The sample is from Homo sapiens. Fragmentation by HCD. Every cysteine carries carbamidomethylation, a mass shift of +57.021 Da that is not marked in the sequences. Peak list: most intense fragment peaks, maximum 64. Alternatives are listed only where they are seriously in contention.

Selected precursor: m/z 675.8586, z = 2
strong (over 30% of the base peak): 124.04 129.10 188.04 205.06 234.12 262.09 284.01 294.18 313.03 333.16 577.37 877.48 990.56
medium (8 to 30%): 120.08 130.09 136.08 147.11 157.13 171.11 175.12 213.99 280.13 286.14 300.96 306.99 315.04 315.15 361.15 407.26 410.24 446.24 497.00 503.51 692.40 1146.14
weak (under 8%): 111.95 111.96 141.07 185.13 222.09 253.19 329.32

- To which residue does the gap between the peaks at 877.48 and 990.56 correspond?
  The gap equals 113.08 and corresponds to leucine or isoleucine (L/I), which has a residue mass of 113.08.

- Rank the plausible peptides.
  {"GM[Oxidation]GVIGQDGLLFK": 0.99}

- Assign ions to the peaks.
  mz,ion
147.11,y1
294.18,y2
407.26,y3
577.37,y5
692.40,y6
877.48,y8
990.56,y9
205.06,b2
262.09,b3
361.15,b4
129.10,y1-H2O
130.09,y1-NH3
141.07,b2-CH4SO
410.24,b5-CH4SO
333.16,a4
171.11,int. IG
286.14,int. DGL
120.08,immonium F

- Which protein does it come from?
  Exosome complex component RRP40 (EXOSC3, Q9NQT5), residues 189 to 201.

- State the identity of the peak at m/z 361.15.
  m/z 361.15 is assigned as b4, that is, the first 4 residues (GMGV), charge 1+.

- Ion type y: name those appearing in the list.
  y1, y2, y3, y5, y6, y8 and y9.

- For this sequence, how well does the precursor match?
  Calculation gives m/z 675.8579, hence an error of +1.0 ppm.